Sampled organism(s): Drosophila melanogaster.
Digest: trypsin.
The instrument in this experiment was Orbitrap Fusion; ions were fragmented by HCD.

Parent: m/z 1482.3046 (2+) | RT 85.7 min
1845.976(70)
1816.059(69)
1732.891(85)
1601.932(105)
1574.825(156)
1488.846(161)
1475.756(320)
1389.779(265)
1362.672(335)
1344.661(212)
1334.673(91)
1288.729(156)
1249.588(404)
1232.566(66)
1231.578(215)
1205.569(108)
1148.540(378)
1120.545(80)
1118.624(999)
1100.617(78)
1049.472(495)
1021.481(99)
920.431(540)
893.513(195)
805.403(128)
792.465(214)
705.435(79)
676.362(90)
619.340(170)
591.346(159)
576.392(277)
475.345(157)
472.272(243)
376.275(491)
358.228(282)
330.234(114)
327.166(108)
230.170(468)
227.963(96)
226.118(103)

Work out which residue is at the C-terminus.
Lysine, symbol K.

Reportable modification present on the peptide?
The answer is yes: a TMT 6/10/11-plex tag on the N-terminus and a TMT 6/10/11-plex tag on K23.

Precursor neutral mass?
2962.595 Da. Working: subtract the proton mass 1.00728 from the m/z, then multiply by 2.

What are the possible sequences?
(tmt)-QNFGEDEVTIIVTGLPQTSETVK(tmt)
Match confidence: 99%

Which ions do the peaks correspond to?
376.275 y1+, 475.345 y2+, 576.392 y3+, 705.435 y4+, 792.465 y5+, 893.513 y6+, 1118.624 y8+, 1288.729 y10+, 1389.779 y11+, 1488.846 y12+, 1601.932 y13+, 1816.059 y15+, 358.228 b1+, 472.272 b2+, 619.340 b3+, 676.362 b4+, 805.403 b5+, 920.431 b6+, 1049.472 b7+, 1148.540 b8+, 1249.588 b9+, 1362.672 b10+, 1475.756 b11+, 1574.825 b12+, 1732.891 b14+, 1845.976 b15+, 1100.617 y8-H2O+, 1231.578 b9-H2O+, 1232.566 b9-NH3+, 1344.661 b10-H2O+, 330.234 a1+, 591.346 a3+, 1021.481 a7+, 1120.545 a8+, 1334.673 a10+, 226.118 internal PQ, 327.166 internal PQT, 230.170 whole tag

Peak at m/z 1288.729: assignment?
The ion y10+ accounts for m/z 1288.729: the last 10 residues (GLPQTSETVK), charge 1+.

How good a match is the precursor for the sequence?
The theoretical value, m/z 1482.3025, yields a relative error of +1.4 ppm.

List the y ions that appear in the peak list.
y1, y2, y3, y4, y5, y6, y8, y10, y11, y12, y13 and y15.

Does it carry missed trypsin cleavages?
None were missed.